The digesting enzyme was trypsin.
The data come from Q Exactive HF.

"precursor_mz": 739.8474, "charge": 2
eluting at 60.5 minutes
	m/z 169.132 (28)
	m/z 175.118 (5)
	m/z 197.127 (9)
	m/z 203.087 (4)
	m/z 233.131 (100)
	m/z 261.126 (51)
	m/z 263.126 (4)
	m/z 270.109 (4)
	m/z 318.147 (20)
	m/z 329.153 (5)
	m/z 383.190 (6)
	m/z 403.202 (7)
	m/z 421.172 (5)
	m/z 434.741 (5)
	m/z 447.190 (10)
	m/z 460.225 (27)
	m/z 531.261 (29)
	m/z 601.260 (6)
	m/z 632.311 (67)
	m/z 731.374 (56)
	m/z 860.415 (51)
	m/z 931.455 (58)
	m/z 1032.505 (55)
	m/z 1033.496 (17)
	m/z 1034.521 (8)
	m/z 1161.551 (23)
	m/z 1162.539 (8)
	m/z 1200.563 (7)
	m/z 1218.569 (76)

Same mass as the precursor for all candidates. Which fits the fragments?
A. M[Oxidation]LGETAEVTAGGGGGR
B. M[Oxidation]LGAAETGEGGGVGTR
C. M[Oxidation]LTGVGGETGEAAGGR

Option A: M[Oxidation]LGETAEVTAGGGGGR.

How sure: confident
Fragment matches:
m/z 175.118: y1
m/z 197.127: b2-CH4SO
m/z 233.131: a2
m/z 261.126: b2
m/z 318.147: b3
m/z 329.153: y4-NH3
m/z 383.190: b4-CH4SO
m/z 403.202: y5
m/z 447.190: b4
m/z 460.225: y6
m/z 531.261: y7
m/z 601.260: b6-H2O
m/z 632.311: y8
m/z 731.374: y9
m/z 860.415: y10
m/z 931.455: y11
m/z 1032.505: y12
m/z 1161.551: y13
m/z 1200.563: y14-H2O
m/z 1218.569: y14